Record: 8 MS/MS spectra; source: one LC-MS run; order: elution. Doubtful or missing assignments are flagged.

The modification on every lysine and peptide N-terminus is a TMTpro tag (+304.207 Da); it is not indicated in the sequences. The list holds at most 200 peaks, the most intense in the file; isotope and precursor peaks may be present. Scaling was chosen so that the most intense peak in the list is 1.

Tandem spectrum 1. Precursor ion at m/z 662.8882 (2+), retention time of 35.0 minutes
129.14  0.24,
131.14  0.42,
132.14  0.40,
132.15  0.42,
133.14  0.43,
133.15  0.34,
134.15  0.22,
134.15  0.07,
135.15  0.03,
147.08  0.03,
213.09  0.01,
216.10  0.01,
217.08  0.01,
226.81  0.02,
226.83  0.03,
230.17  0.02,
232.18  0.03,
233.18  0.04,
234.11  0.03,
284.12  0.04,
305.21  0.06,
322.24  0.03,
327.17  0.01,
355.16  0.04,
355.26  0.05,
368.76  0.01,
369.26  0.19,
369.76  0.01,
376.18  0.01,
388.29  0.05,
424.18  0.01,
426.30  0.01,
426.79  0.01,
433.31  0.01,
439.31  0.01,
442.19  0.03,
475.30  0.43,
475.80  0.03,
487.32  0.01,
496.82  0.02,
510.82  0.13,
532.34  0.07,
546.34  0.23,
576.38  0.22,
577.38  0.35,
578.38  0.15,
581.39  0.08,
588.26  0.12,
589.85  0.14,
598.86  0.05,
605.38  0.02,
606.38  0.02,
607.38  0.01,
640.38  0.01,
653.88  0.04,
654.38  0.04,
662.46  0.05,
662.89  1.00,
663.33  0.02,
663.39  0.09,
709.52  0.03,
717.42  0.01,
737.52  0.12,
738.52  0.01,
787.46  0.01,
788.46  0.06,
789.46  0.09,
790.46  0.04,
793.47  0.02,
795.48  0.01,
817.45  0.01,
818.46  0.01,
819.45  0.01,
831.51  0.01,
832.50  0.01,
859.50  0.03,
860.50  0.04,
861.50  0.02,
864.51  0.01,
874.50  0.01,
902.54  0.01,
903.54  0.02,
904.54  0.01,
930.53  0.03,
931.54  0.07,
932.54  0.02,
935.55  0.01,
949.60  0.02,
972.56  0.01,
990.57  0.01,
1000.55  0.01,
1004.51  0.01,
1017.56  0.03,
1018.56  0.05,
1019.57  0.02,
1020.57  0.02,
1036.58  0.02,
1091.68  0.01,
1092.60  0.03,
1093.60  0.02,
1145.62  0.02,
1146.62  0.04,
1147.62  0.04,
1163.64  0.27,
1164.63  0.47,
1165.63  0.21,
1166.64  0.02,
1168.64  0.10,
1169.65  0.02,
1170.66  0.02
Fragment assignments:
147.08 → y(1)
234.11 → y(2)
376.18 → y(4)
588.26 → y(6)
737.52 → b(1)
949.60 → b(3)
510.82 → b(4) 2+
1091.68 → b(5)
546.34 → b(5) 2+
589.85 → b(6) 2+
216.10 → y(2)-H2O
217.08 → y(2)-NH3
709.52 → a(1)
653.88 → p-H2O 2+
654.38 → p-NH3 2+
662.89 → p 2+
284.12 → PDA internal
355.16 → PDAA internal
442.19 → PDAAS internal
305.21 → intact tag
129.14 → reporter
131.14 → reporter
132.14 → reporter
132.15 → reporter
133.14 → reporter
133.15 → reporter
134.15 → reporter
134.15 → reporter
135.15 → reporter
663.39 → p 2+ 13C
738.52 → b(1) 13C
Proposed peptide: KPDAASQ
P(correct): 0.60
Runners-up: something else, probability 0.40

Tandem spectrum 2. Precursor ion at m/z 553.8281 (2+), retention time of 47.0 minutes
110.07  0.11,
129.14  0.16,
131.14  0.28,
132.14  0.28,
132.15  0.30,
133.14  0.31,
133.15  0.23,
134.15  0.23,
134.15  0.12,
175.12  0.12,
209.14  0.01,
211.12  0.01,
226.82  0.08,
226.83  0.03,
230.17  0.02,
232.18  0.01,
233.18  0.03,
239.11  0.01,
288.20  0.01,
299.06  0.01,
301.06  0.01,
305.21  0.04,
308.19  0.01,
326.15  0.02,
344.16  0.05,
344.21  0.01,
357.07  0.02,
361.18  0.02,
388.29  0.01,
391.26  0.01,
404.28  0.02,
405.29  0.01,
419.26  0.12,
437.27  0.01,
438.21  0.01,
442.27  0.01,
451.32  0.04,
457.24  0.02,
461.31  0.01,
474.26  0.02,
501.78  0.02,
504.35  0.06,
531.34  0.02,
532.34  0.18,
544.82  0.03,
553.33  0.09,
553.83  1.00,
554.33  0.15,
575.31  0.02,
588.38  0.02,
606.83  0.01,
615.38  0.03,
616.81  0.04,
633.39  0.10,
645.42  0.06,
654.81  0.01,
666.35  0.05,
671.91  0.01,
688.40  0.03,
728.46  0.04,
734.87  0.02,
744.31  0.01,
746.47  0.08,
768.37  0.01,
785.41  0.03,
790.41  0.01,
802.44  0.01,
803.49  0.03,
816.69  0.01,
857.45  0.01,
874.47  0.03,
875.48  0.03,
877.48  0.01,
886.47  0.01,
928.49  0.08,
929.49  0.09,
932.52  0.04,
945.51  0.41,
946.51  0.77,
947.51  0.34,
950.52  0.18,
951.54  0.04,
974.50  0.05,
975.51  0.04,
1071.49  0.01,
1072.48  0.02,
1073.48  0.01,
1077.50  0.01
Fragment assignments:
175.12 → y(1)
361.18 → y(3)
474.26 → y(4)
575.31 → y(5)
688.40 → y(6)
419.26 → b(1)
532.34 → b(2)
633.39 → b(3)
746.47 → b(4)
803.49 → b(5)
344.16 → y(3)-NH3
457.24 → y(4)-NH3
615.38 → b(3)-H2O
728.46 → b(4)-H2O
391.26 → a(1)
504.35 → a(2)
544.82 → p-H2O 2+
553.83 → p 2+
305.21 → intact tag
129.14 → reporter
131.14 → reporter
132.14 → reporter
132.15 → reporter
133.14 → reporter
133.15 → reporter
134.15 → reporter
134.15 → reporter
554.33 → p 2+ 13C
Proposed peptide: NLTIGER
P(correct): 0.99
Runners-up: none found
Calculated monoisotopic mass: 1105.6416 Da
Backbone bonds with an ion: 6 of 6

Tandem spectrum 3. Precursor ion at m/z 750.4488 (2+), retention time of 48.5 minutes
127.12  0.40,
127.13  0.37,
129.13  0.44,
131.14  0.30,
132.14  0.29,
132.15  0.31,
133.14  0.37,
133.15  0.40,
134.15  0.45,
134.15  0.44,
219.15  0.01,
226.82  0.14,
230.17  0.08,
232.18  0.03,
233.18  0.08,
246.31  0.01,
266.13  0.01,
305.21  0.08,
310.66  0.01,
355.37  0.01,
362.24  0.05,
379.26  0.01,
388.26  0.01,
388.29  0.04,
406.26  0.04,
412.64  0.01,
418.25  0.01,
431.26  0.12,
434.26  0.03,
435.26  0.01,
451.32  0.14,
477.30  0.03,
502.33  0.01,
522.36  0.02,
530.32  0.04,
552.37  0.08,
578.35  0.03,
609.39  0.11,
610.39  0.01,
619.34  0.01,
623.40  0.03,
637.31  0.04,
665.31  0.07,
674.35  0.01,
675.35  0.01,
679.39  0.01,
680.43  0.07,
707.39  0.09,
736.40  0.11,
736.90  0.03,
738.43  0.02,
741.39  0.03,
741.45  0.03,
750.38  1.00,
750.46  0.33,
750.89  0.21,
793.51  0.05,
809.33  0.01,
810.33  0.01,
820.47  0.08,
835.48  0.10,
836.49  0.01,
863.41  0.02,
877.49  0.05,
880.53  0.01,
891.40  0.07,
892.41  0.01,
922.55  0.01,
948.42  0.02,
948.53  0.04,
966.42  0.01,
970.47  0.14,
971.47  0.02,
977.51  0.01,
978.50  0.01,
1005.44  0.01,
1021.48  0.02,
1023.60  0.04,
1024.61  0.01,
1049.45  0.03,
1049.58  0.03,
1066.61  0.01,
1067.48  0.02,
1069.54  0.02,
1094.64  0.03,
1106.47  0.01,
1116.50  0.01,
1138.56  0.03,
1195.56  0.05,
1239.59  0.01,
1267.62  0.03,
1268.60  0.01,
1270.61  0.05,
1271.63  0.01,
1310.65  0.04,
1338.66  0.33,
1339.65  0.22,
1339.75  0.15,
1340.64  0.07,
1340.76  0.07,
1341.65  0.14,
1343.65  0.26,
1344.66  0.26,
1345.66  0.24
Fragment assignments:
451.32 → y(1)
552.37 → y(2)
623.40 → y(3)
680.43 → y(4)
793.51 → y(5)
922.55 → y(6)
1023.60 → y(7)
1094.64 → y(8)
406.26 → b(1)
477.30 → b(2)
578.35 → b(3)
707.39 → b(4)
820.47 → b(5)
877.49 → b(6)
948.53 → b(7)
1049.58 → b(8)
388.26 → y(5)-H2O 2+
741.45 → p-H2O 2+
305.21 → intact tag
127.12 → reporter
127.13 → reporter
129.13 → reporter
131.14 → reporter
132.14 → reporter
132.15 → reporter
133.14 → reporter
133.15 → reporter
134.15 → reporter
134.15 → reporter
Proposed peptide: TATELGATK
P(correct): 0.99
Runners-up: none found
Calculated monoisotopic mass: 1498.8852 Da
Backbone bonds with an ion: 8 of 8

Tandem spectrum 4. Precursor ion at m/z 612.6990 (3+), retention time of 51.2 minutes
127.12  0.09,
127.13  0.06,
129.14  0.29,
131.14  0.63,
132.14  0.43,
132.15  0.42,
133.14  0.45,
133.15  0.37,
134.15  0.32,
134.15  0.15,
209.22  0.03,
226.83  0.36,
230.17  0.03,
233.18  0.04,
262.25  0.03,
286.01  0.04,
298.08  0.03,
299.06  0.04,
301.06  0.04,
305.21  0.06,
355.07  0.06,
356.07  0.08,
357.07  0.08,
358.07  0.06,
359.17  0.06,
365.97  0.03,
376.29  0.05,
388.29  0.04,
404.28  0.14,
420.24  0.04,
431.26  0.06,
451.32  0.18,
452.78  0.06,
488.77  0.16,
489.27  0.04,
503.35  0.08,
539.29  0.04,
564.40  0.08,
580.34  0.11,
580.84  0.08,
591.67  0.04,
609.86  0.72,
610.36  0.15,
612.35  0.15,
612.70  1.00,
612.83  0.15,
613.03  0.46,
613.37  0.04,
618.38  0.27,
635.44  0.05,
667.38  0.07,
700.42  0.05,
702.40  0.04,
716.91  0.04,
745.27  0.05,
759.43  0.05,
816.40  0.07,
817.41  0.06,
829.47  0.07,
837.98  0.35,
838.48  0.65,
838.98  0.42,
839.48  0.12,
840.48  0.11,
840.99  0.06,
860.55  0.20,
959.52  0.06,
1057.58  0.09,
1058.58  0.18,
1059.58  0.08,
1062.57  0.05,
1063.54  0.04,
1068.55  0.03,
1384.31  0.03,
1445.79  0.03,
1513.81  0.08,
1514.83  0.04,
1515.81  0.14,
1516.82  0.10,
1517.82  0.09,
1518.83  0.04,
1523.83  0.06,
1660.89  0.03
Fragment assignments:
451.32 → y(1)
564.40 → y(2)
635.44 → y(3)
667.38 → y(9) 2+
716.91 → y(10) 2+
404.28 → b(1)
503.35 → b(2)
959.52 → y(6)-NH3
376.29 → a(1)
612.70 → p 3+
305.21 → intact tag
127.12 → reporter
127.13 → reporter
129.14 → reporter
131.14 → reporter
132.14 → reporter
132.15 → reporter
133.14 → reporter
133.15 → reporter
134.15 → reporter
134.15 → reporter
613.03 → p 3+ 13C
613.37 → p 3+ 13C2
Proposed peptide: VVNSRDPEALK
P(correct): 0.70
Runners-up: something else, probability 0.30

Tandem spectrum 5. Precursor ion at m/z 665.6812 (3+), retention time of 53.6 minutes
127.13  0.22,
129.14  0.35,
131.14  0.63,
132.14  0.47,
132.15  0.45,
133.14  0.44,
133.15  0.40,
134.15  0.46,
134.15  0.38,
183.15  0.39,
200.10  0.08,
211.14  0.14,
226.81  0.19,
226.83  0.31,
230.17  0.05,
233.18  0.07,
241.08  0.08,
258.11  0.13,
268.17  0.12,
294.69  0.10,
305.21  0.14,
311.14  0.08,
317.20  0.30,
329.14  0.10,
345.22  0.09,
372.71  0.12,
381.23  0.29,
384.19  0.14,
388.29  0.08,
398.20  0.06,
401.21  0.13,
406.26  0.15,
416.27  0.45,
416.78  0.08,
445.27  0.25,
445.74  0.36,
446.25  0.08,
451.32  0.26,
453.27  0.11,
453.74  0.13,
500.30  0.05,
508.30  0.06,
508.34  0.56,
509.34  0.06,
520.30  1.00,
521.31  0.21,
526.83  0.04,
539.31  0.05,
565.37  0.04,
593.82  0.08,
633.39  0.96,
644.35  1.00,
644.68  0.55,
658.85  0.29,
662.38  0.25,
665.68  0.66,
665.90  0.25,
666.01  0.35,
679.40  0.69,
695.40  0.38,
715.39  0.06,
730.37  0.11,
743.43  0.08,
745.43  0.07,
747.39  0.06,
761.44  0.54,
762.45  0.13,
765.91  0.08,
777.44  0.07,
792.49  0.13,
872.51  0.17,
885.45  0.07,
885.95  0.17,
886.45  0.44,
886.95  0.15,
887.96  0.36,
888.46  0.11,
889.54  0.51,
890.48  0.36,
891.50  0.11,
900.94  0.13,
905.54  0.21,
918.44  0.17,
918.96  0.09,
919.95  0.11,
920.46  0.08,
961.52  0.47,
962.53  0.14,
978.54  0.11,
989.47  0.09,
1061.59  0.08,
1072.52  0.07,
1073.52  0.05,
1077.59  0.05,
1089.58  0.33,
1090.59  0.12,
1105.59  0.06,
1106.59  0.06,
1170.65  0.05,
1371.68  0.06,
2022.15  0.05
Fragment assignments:
401.21 → y(3)
730.37 → y(6)
918.44 → y(8)
989.47 → y(9)
345.22 → b(3) 2+
1077.59 → b(7)
539.31 → b(7) 2+
747.39 → b(11) 2+
384.19 → y(3)-NH3
743.43 → b(4)-NH3
644.35 → p-CH4SO 3+
665.68 → p 3+
305.21 → intact tag
127.13 → reporter
129.14 → reporter
131.14 → reporter
132.14 → reporter
132.15 → reporter
133.14 → reporter
133.15 → reporter
134.15 → reporter
134.15 → reporter
644.68 → p-CH4SO 3+ 13C
666.01 → p 3+ 13C
Proposed peptide: RVEAVM[+15.9949]AGMDITPER
P(correct): 0.90
Runners-up: none found
Calculated monoisotopic mass: 1994.0250 Da
Backbone bonds with an ion: 6 of 14

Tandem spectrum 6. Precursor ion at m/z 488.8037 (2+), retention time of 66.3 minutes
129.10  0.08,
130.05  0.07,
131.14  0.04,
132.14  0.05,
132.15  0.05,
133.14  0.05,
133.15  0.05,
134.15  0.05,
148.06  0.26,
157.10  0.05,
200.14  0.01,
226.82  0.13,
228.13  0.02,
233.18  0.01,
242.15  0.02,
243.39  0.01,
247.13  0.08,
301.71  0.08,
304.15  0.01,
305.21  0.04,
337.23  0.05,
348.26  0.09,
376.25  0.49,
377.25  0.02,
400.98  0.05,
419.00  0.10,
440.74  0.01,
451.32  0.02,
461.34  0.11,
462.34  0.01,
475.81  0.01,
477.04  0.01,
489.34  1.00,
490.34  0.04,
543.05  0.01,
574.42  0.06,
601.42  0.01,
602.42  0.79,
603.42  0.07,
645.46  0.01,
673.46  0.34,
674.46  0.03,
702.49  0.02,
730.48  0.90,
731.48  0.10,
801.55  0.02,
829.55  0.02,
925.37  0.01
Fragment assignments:
148.06 → y(1)
247.13 → y(2)
304.15 → y(3)
376.25 → b(1)
602.42 → b(3)
673.46 → b(4)
730.48 → b(5)
829.55 → b(6)
130.05 → y(1)-H2O
348.26 → a(1)
461.34 → a(2)
574.42 → a(3)
645.46 → a(4)
702.49 → a(5)
801.55 → a(6)
129.10 → GV-CO internal
157.10 → GV internal
228.13 → AGV internal
242.15 → IAG internal
305.21 → intact tag
131.14 → reporter
132.14 → reporter
132.15 → reporter
133.14 → reporter
133.15 → reporter
134.15 → reporter
377.25 → b(1) 13C
462.34 → a(2) 13C
603.42 → b(3) 13C
674.46 → b(4) 13C
731.48 → b(5) 13C
Proposed peptide: AIIAGVE
P(correct): 0.85
Runners-up: something else, probability 0.15
Calculated monoisotopic mass: 975.5925 Da
Backbone bonds with an ion: 5 of 6

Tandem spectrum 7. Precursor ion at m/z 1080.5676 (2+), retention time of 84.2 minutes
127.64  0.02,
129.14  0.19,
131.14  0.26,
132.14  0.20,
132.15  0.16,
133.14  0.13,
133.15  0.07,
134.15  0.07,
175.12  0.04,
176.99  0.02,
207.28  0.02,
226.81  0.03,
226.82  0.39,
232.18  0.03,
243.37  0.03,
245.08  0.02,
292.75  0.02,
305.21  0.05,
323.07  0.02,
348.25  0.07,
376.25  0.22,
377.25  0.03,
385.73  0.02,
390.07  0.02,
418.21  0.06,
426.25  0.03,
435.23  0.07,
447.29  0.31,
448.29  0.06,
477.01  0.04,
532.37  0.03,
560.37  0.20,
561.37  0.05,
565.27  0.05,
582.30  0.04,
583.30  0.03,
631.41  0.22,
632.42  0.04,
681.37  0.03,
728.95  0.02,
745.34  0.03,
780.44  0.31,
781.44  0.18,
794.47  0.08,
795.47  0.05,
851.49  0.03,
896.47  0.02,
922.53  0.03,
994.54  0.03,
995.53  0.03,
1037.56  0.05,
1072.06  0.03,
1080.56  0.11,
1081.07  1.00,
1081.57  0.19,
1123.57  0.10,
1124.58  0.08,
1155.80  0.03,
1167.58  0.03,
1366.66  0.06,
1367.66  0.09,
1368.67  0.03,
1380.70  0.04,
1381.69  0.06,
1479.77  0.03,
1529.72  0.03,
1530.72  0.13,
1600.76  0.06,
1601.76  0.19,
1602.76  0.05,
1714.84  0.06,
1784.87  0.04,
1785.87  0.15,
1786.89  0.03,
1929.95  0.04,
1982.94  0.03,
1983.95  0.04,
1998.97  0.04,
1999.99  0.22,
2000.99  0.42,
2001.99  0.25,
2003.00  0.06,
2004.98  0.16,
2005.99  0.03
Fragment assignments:
175.12 → y(1)
435.23 → y(3)
582.30 → y(4)
681.37 → y(5)
780.44 → y(6)
994.54 → y(8)
1123.57 → y(9)
1366.66 → y(12)
1529.72 → y(13)
1600.76 → y(14)
1784.87 → y(16)
376.25 → b(1)
447.29 → b(2)
560.37 → b(3)
631.41 → b(4)
794.47 → b(5)
851.49 → b(6)
922.53 → b(7)
1037.56 → b(8)
1380.70 → b(11)
1479.77 → b(12)
418.21 → y(3)-NH3
565.27 → y(4)-NH3
348.25 → a(1)
532.37 → a(3)
1072.06 → p-NH3 2+
1080.56 → p 2+
245.08 → DE internal
305.21 → intact tag
129.14 → reporter
131.14 → reporter
132.14 → reporter
132.15 → reporter
133.14 → reporter
133.15 → reporter
134.15 → reporter
377.25 → b(1) 13C
448.29 → b(2) 13C
561.37 → b(3) 13C
583.30 → y(4) 13C
632.42 → b(4) 13C
781.44 → y(6) 13C
795.47 → b(5) 13C
1124.58 → y(9) 13C
1367.66 → y(12) 13C
1368.67 → y(12) 13C2
1381.69 → b(11) 13C
Proposed peptide: AAIAYGADEVDVVFPYR
P(correct): 0.99
Runners-up: none found
Calculated monoisotopic mass: 2159.1224 Da
Backbone bonds with an ion: 14 of 16

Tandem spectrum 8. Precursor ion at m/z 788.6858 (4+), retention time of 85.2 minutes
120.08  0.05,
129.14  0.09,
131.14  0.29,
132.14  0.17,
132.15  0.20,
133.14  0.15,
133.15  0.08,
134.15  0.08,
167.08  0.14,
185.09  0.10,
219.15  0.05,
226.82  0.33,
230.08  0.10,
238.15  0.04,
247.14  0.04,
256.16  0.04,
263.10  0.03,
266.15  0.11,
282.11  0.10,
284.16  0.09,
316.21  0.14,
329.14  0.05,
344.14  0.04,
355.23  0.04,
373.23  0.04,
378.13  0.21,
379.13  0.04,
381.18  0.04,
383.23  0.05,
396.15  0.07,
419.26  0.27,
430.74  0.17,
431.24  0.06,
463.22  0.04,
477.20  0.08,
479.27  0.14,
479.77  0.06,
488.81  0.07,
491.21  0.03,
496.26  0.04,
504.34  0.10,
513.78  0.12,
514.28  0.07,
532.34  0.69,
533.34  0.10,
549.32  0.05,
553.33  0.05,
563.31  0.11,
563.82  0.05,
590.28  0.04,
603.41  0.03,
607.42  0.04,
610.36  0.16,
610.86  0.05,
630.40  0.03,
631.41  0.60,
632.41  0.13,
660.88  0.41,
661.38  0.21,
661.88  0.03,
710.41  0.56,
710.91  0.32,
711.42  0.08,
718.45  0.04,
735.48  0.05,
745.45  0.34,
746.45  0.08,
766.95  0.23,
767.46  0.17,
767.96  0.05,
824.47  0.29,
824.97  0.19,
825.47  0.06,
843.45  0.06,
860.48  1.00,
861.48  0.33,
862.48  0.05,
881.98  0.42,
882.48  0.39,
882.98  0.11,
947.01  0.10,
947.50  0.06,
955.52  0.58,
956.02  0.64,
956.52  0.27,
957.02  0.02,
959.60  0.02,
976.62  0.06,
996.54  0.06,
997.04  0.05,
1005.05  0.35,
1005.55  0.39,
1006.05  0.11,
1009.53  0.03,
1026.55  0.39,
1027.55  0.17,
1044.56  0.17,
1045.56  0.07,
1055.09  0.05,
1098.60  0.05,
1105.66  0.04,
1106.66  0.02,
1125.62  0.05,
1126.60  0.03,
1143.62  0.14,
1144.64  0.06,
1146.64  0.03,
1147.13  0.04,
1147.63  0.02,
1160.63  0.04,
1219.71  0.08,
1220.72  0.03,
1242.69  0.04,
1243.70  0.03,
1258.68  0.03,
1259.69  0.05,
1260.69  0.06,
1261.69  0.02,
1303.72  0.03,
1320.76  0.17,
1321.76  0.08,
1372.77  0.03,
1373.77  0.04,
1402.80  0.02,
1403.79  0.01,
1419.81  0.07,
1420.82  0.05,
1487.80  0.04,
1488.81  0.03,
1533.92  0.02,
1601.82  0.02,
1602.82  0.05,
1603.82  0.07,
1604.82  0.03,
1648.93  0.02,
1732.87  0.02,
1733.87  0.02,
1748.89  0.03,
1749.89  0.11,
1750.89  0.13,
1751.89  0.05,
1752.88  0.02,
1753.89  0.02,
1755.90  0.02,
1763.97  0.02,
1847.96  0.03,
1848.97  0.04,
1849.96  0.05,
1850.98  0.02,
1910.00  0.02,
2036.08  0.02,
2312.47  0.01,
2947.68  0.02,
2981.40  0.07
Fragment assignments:
607.42 → y(2)
735.48 → y(3)
976.62 → y(5)
488.81 → y(5) 2+
1105.66 → y(6)
553.33 → y(6) 2+
1219.71 → y(7)
610.36 → y(7) 2+
1320.76 → y(8)
660.88 → y(8) 2+
1419.81 → y(9)
710.41 → y(9) 2+
766.95 → y(10) 2+
824.47 → y(11) 2+
881.98 → y(12) 2+
955.52 → y(13) 2+
1005.05 → y(14) 2+
419.26 → b(1)
532.34 → b(2)
631.41 → b(3)
745.45 → b(4)
860.48 → b(5)
1044.56 → b(7)
1143.62 → b(8)
1242.69 → b(9)
718.45 → y(3)-NH3
959.60 → y(5)-NH3
1303.72 → y(8)-NH3
1402.80 → y(9)-NH3
947.01 → y(13)-NH3 2+
996.54 → y(14)-NH3 2+
843.45 → b(5)-NH3
1026.55 → b(7)-H2O
1125.62 → b(8)-H2O
1126.60 → b(8)-NH3
1601.82 → b(12)-H2O
504.34 → a(2)
603.41 → a(3)
167.08 → PS-H2O internal
185.09 → PS internal
219.15 → VF-CO internal
230.08 → ND internal
247.14 → VF internal
263.10 → FD internal
266.15 → PSV-H2O internal
284.16 → PSV internal
329.14 → VND internal
344.14 → DDI internal
378.13 → FDD internal
383.23 → PSVV internal
477.20 → VFDD internal
491.21 → FDDI internal
120.08 → Imm-F
129.14 → reporter
131.14 → reporter
132.14 → reporter
132.15 → reporter
133.14 → reporter
133.15 → reporter
134.15 → reporter
379.13 → FDD internal 13C
533.34 → b(2) 13C
610.86 → y(7) 2+ 13C
632.41 → b(3) 13C
661.38 → y(8) 2+ 13C
661.88 → y(8) 2+ 13C2
710.91 → y(9) 2+ 13C
711.42 → y(9) 2+ 13C2
746.45 → b(4) 13C
767.46 → y(10) 2+ 13C
767.96 → y(10) 2+ 13C2
824.97 → y(11) 2+ 13C
825.47 → y(11) 2+ 13C2
861.48 → b(5) 13C
862.48 → b(5) 13C2
882.48 → y(12) 2+ 13C
882.98 → y(12) 2+ 13C2
947.50 → y(13)-NH3 2+ 13C
956.02 → y(13) 2+ 13C
956.52 → y(13) 2+ 13C2
957.02 → y(13) 2+ 13C3
997.04 → y(14)-NH3 2+ 13C
1005.55 → y(14) 2+ 13C
1006.05 → y(14) 2+ 13C2
1027.55 → b(7)-H2O 13C
1045.56 → b(7) 13C
1106.66 → y(6) 13C
1144.64 → b(8) 13C
1220.72 → y(7) 13C
1243.70 → b(9) 13C
1321.76 → y(8) 13C
1403.79 → y(9)-NH3 13C
1420.82 → y(9) 13C
Proposed peptide: NIVNDPSVVFDDIVTNEQIQKR
P(correct): 0.99
Runners-up: none found
Calculated monoisotopic mass: 3150.7170 Da
Backbone bonds with an ion: 18 of 21

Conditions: Proteins were proteolysed with trypsin. Spectra from Orbitrap Fusion Lumos.